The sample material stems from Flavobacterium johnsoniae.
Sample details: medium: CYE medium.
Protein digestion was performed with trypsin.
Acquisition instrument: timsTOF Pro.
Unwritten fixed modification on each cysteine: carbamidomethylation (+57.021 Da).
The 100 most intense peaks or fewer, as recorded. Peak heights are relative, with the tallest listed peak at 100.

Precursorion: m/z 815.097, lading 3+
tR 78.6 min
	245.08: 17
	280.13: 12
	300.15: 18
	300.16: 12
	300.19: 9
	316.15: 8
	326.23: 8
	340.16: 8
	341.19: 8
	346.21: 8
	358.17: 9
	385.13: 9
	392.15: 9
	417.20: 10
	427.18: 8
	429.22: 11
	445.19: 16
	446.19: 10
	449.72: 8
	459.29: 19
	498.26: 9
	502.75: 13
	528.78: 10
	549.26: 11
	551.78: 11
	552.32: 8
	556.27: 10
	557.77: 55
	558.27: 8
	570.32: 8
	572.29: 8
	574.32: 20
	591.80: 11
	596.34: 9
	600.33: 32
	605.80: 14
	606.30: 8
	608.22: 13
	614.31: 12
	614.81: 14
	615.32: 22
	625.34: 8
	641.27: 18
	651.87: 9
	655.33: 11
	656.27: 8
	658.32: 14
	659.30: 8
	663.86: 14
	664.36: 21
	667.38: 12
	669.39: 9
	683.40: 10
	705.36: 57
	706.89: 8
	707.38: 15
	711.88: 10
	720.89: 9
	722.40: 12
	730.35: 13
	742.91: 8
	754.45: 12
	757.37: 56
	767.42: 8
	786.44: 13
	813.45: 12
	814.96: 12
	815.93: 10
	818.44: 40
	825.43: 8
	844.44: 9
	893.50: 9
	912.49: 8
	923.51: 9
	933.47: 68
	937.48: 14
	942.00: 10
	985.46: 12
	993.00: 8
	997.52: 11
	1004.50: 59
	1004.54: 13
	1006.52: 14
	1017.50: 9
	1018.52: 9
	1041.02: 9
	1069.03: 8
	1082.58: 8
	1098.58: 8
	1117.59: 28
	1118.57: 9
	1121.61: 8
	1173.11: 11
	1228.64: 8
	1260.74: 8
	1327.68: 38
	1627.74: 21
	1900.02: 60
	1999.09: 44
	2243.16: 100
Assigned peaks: 346.21 y3 | 459.29 y4 | 574.32 y5 | 705.36 y6 | 818.44 y7 | 933.47 y8 | 1004.50 y9 | 1117.59 y10 | 786.44 y14²⁺ | 893.50 y16²⁺ | 1900.02 y17 | 1999.09 y18 | 2243.16 y20 | 316.15 b3 | 445.19 b4 | 757.37 b7 | 557.77 b10²⁺ | 614.31 b11²⁺ | 993.00 b18²⁺ | 600.33 y11-NH3²⁺ | 942.00 y17-NH3²⁺ | 427.18 b4-H2O | 641.27 b6-NH3 | 549.26 b10-NH3²⁺ | 605.80 b11-NH3²⁺ | 655.33 b12-NH3²⁺ | 711.88 b13-NH3²⁺ | 1041.02 b19-NH3²⁺ | 417.20 a4 | 245.08 int DE | 358.17 int DNK | 446.19 b4 M+1 | 558.27 b10²⁺ M+1 | 606.30 b11-NH3²⁺ M+1 | 614.81 b11²⁺ M+1 | 615.32 b11²⁺ M+2
Best hit: VTDEVNVDNKLVLADLMDLAQK
Confidence: 99%
Could also be: none
Modified residues: none
Molecular formula: C105H179N27O37S
Calculated monoisotopic mass: 2442.2676 Da
Bonds covered: 17 of 21
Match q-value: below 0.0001
Protein match: Outer membrane protein TolC (SAMN05444388_11041, A0A1M5SL23)
Residues: 232-253